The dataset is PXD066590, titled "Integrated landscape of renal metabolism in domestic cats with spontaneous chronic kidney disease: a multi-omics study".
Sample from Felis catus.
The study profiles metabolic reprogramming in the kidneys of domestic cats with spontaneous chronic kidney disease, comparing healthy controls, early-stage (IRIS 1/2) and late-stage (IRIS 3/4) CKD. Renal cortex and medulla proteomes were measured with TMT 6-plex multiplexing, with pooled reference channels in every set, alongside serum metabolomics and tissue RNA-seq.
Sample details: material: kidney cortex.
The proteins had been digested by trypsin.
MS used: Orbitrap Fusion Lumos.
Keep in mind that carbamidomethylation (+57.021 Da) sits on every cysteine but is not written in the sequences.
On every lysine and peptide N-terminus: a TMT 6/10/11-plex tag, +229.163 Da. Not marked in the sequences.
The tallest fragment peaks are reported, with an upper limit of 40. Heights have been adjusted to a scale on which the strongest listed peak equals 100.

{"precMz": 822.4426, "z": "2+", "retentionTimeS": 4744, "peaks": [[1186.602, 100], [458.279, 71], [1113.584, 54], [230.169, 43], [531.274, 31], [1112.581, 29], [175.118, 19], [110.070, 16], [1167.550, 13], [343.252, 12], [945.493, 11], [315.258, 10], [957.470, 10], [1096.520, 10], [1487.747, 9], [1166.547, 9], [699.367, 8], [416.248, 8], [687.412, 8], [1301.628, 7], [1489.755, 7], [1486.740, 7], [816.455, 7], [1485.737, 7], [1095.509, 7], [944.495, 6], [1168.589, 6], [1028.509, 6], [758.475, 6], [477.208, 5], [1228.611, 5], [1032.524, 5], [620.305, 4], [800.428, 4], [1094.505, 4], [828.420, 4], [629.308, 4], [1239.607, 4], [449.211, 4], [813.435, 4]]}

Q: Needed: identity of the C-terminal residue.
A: Arginine (R).

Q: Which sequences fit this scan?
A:
  LDPGSEEAQTLVR (prob. 0.99)

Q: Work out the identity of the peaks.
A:
175.118 y1
230.169 whole tag
315.258 a1
343.252 b1
458.279 b2
687.412 y6
800.428 a6
813.435 p-H2O++
816.455 y7
828.420 b6
945.493 y8
957.470 b7
1028.509 b8
1032.524 y9
1168.589 y11-H2O
1186.602 y11
1239.607 b10-H2O
1301.628 y12